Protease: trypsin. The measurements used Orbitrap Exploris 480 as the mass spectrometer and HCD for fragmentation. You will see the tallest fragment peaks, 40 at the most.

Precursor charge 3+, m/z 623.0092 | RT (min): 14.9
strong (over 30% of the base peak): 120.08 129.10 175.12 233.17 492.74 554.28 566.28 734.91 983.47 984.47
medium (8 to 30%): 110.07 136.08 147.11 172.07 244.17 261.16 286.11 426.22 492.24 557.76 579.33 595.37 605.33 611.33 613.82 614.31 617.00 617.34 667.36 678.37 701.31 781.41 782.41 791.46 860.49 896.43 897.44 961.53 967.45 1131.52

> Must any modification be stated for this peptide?
No, none.

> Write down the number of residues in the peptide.
Peptide length = 16 residues.

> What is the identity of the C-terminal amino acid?
Residue: lysine (K).

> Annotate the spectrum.
129.10: y1-H2O+
734.91: y12++
617.34: prec-NH3+++
678.37: y11++
791.46: y13++
617.00: prec-H2O+++
147.11: y1+
172.07: b2+
860.49: y7+
286.11: b3+
961.53: y8+
110.07: immonium H

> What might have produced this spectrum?
NGNIIKEHTEILRSDK
Probability correct: 99%
Also possible: nothing close
Likely co-fragmented peptide: LFSDNIQNHR, charge 2, m/z 622.32; its peaks: y1+ 175.12, b2+ 261.16, y3+ 426.22, y4+ 554.28, y5+ 667.36, y7+ 896.43, y8+ 983.47